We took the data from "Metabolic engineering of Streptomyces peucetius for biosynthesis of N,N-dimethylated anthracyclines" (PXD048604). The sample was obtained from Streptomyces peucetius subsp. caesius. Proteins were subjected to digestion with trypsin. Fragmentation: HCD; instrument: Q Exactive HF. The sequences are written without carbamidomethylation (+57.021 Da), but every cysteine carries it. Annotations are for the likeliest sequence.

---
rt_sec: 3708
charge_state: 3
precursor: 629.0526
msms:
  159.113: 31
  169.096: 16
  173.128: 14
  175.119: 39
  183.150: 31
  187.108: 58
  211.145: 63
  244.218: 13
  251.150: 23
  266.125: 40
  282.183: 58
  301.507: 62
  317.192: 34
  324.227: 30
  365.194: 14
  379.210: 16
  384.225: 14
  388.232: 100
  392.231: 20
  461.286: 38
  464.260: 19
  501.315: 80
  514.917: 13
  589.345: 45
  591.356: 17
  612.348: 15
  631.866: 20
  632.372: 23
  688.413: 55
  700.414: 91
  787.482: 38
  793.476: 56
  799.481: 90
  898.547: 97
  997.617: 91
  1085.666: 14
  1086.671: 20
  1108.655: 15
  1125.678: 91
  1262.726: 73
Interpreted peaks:
175.119	y1 +R
317.192	y3 +AA
388.232	y4 +A
501.315	y5 +L
700.414	y7 +AQ
799.481	y8 +V
898.547	y9 +V
997.617	y10 +V
1125.678	y11 +Q
1262.726	y12 +H
631.866	y12(2+)
688.413	y13(2+) +I
793.476	y15(2+) +PL
187.108	b2 +VS
1086.671	b10
612.348	y6-17
1108.655	y11-17
169.096	b2-18
282.183	b3-18
159.113	a2
183.150	internal IP-28
211.145	internal IP
251.150	internal IH
266.125	internal HQ
324.227	internal IPL
365.194	internal HQV
379.210	internal IHQ
384.225	internal AQLA
461.286	internal PLIH
464.260	internal HQVV
589.345	internal PLIHQ
632.372	y12(2+) 13C
Rank 1: VSIPLIHQVVVAQLAAAR 99%
PTMs: none
Chemical formula: C86H149N25O22
Error: +2.7 ppm
Matched intensity: 89%
Bond coverage: 13 of 17
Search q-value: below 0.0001
Protein: Large ribosomal subunit protein uL4 (rplD, A0ABY6IA68)
Precursor neutral mass: 1884.136 Da
Order taken from the database: V1-S2, P4-L5, A12-Q13